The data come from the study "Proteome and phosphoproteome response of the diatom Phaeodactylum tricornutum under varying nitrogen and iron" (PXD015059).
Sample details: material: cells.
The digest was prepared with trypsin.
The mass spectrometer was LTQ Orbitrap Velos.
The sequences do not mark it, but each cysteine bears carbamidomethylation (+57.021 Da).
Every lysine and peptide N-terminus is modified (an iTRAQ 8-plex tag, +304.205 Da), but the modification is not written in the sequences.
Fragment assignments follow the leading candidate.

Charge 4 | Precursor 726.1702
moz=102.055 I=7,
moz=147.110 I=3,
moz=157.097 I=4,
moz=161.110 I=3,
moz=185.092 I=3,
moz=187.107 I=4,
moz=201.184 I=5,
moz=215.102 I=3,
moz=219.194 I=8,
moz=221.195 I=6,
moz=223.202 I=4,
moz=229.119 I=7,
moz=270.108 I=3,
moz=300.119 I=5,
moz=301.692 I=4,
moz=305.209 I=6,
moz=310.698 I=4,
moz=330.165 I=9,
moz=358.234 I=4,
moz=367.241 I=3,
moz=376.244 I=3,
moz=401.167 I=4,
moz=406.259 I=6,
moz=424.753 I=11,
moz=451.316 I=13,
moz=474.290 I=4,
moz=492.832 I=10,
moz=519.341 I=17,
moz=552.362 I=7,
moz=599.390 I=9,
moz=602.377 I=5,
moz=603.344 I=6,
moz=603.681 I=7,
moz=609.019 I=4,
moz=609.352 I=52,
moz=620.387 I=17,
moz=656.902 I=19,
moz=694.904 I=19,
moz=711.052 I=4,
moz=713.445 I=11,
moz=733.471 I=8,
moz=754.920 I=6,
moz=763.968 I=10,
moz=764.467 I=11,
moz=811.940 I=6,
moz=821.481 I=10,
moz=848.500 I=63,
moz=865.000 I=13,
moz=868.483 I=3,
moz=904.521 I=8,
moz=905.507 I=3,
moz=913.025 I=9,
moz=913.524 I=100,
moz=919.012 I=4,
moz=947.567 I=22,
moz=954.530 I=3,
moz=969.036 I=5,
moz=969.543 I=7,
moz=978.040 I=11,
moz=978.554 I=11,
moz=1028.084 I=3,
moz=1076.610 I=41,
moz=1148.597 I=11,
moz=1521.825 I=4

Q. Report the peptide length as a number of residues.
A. Its length is 18 residues.

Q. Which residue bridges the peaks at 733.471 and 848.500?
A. The peaks are 115.029 apart, matching aspartate (D) with residue mass 115.027.

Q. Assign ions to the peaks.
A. {"y11 2+": 913.52, "b5": 848.50, "y11 3+": 609.35, "b7": 1076.61, "b6": 947.57, "y6 2+": 656.90, "b3": 620.39, "b2": 519.34, "y10 2+": 865.00, "y1": 451.32, "y12 2+": 978.04, "y7 2+": 713.45, "y8 2+ isotope": 764.47, "y8 2+": 763.97, "y9 2+": 821.48, "y3 2+": 492.83, "internal TLD": 330.17, "y5 2+": 599.39, "b4": 733.47, "y11-H2O 2+": 904.52, "y2": 552.36, "y12-H2O 2+ isotope": 969.54, "E immonium": 102.06, "internal LD": 229.12, "cleaved tag": 305.21, "b1": 406.26, "internal PSD": 300.12, "b3-H2O": 602.38, "y12-H2O 2+": 969.04, "internal PS-CO": 157.10, "internal PSDT": 401.17, "internal DV-CO": 187.11, "internal PS": 185.09, "internal DV": 215.10}

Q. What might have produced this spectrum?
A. TITLDVEPSDTIDNVKTK
Chance of being right: 99%

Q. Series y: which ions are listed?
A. y1, y2, y3, y5, y6, y7, y8, y9, y10, y11 and y12.

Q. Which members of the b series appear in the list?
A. b1, b2, b3, b4, b5, b6 and b7.